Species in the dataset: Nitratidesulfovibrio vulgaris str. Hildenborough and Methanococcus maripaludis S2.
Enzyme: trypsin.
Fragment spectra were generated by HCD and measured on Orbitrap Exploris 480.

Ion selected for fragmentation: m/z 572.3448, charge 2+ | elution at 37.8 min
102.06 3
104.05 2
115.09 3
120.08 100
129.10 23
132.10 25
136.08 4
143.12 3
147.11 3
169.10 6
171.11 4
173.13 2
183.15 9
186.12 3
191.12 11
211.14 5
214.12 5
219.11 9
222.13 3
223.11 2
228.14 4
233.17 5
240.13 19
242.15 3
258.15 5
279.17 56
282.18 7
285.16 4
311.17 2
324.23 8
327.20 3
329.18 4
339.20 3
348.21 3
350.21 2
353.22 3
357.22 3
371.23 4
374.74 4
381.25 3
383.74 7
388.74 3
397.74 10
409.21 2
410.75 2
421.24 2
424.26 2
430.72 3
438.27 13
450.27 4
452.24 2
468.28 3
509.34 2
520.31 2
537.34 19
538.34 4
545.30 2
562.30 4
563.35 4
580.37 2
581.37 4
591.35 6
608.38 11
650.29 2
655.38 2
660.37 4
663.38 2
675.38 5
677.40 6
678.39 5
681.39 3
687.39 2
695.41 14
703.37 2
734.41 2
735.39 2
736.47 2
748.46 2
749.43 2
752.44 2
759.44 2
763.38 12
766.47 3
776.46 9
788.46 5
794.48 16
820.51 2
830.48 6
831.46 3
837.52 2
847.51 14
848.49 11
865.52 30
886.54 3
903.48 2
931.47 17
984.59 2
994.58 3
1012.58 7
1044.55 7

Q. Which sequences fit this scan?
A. EKPILNVAFI, probability 99%

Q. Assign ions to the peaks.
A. 132.10 y1 | 279.17 y2 | 350.21 y3 | 886.54 y8 | 258.15 b2 | 468.28 b4 | 581.37 b5 | 695.41 b6 | 348.21 b6++ | 794.48 b7 | 397.74 b7++ | 865.52 b8 | 1012.58 b9 | 240.13 b2-H2O | 450.27 b4-H2O | 563.35 b5-H2O | 282.18 b5-H2O++ | 677.40 b6-H2O | 678.39 b6-NH3 | 339.20 b6-H2O++ | 776.46 b7-H2O | 388.74 b7-H2O++ | 847.51 b8-H2O | 848.49 b8-NH3 | 424.26 b8-H2O++ | 994.58 b9-H2O | 102.06 a1 | 327.20 a3 | 837.52 a8 | 984.59 a9 | 143.12 internal VA-CO | 171.11 internal VA | 183.15 internal PI-CO | 186.12 internal NV-CO | 191.12 internal AF-CO | 211.14 internal PI | 214.12 internal NV | 219.11 internal AF | 228.14 internal LN | 285.16 internal NVA | 324.23 internal PIL | 438.27 internal PILN | 537.34 internal PILNV | 608.38 internal PILNVA | 120.08 imm(F)

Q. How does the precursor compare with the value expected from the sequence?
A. From the calculated m/z, 572.3422, an error of +4.5 ppm follows.

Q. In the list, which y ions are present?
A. y1, y2, y3 and y8.

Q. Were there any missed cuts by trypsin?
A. No site was missed.

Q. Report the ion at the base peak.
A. The ion imm(F) accounts for m/z 120.08: the immonium ion of phenylalanine.